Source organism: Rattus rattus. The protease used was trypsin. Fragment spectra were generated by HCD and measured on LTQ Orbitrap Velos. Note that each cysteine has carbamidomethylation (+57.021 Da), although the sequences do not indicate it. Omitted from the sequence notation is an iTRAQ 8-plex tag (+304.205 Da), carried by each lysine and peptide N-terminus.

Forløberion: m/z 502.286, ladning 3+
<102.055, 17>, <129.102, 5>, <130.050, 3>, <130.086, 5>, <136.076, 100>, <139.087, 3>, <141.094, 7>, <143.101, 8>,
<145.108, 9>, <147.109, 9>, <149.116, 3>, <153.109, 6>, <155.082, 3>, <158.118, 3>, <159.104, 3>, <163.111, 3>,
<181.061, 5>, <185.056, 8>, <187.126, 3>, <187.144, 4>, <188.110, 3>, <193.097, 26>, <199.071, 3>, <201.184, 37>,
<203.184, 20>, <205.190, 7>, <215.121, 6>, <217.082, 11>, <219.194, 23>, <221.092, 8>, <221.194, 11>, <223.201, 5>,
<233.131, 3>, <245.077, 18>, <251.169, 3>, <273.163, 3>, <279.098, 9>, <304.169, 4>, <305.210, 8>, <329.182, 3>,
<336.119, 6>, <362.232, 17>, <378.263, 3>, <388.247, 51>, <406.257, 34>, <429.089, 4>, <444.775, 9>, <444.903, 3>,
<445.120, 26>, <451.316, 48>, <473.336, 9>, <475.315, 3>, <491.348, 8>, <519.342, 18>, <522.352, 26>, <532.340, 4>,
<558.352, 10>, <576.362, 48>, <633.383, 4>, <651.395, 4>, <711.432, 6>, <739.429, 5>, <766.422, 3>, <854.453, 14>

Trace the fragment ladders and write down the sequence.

Converting the precursor at m/z 502.286 (3+) to neutral mass gives 1503.836 Da.

With water plus a proton (19.018) as the starting point, the y ladder from the C-terminus reads:
y1 451.316: +432.298 = K(+304.21)
y2 522.352: +71.036 = A
y3 651.395: +129.043 = E
y4 766.422: +115.027 = D
Remaining mass between the last y ion and MH+: 738.42 = an open gap

For the b series, read from the N-terminus and start from a proton (1.007):
b1 406.257: +405.250 = T with the terminal +304.21
b2 519.342: +113.085 = L/I
b3 576.362: +57.020 = G
b4 739.429: +163.067 = Y
b5 854.453: +115.024 = D
Delta mass, final b ion to full peptide (MH+ minus water): 632.38 = an open gap

It matches TLGYDEAK, which is 1503.839 Da by calculation. The masses do not tell L from I, so that choice is not read from the ladders.

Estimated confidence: very strong, 99%
Explained peaks: {"E immonium": 102.06, "Y immonium": 136.08, "internal GY-CO": 193.10, "internal DE-CO": 217.08, "internal GY": 221.09, "internal DE": 245.08, "internal YD": 279.10, "whole tag": 305.21, "internal GYD": 336.12, "a1": 378.26, "b1": 406.26, "y1": 451.32, "a2": 491.35, "b2": 519.34, "y2": 522.35, "b3-H2O": 558.35, "b3": 576.36, "y3-H2O": 633.38, "y3": 651.40, "a4": 711.43, "b4": 739.43, "y4": 766.42, "b5": 854.45}